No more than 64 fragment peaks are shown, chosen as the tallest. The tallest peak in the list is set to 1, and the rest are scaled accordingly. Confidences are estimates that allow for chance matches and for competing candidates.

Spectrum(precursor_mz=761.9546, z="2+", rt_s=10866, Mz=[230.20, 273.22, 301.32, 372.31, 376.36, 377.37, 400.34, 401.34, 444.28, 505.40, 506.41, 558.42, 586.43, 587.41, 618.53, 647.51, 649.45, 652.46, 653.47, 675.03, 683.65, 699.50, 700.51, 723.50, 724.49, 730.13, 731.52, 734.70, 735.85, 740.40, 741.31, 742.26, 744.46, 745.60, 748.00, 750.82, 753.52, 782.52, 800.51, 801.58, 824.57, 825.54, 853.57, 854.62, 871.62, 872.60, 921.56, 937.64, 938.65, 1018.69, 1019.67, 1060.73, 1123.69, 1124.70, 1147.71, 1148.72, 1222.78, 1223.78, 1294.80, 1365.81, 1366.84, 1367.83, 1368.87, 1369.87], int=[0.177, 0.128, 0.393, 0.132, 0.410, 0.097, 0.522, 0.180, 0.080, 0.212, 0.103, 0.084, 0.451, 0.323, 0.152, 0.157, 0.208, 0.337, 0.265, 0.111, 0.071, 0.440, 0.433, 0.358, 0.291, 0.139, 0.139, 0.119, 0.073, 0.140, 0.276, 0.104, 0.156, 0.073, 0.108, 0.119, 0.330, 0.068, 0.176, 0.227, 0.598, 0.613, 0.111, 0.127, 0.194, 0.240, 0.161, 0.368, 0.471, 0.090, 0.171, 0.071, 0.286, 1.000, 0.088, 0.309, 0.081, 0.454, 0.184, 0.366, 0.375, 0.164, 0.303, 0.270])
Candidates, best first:
1. [TMT6plex]-AVWLTAFEK[TMT6plex]: almost certain, 99%
Modifications: a TMT 6/10/11-plex tag on the N-terminus and a TMT 6/10/11-plex tag on K9; Calculated monoisotopic mass: 1521.8961 Da; Precursor error: -1.0 ppm; Matched intensity: 38%; Backbone bonds with an ion: 8 of 8; Protein match: Zinc finger C3H1 domain-containing protein (ZFC3H1, O60293); Measured neutral mass: 1521.895 Da; Order not shown by the fragments: none
Assignments: 824.57 is y5, 400.34 is b2, 586.43 is b3, 699.50 is b4, 376.36 is y1, 301.32 is b1, 937.64 is y6, 723.50 is y4, 652.46 is y3, 1123.69 is y7, 505.40 is y2, 871.62 is b6, 401.34 is b2+i, 800.51 is b5, 372.31 is a2, 273.22 is a1, 853.57 is b6-18, 377.37 is y1+i, 1018.69 is b7, 1147.71 is b8, 558.42 is a3, 1222.78 is y8, 782.52 is b5-18

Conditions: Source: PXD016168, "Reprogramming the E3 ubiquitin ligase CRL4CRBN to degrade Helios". The sample was taken from Homo sapiens. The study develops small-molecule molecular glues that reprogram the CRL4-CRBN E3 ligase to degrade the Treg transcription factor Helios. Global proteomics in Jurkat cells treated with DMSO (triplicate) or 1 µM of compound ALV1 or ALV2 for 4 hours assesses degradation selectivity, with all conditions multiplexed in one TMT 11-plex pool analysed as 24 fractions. The sample: run type: fraction series; strain: Jurkat; material: cells; health: T-cell acute lymphoblastic leukemia cell line; time: 4 hours; tmt channels: vehicle (DMSO) x3, ALV1 1 µM, ALV2 1 µM; fraction: 9. The protein sample was treated with trypsin for digestion. Recorded with CID fragmentation (instrument: Orbitrap Fusion Lumos). Fragment tolerance: 0.5 m/z.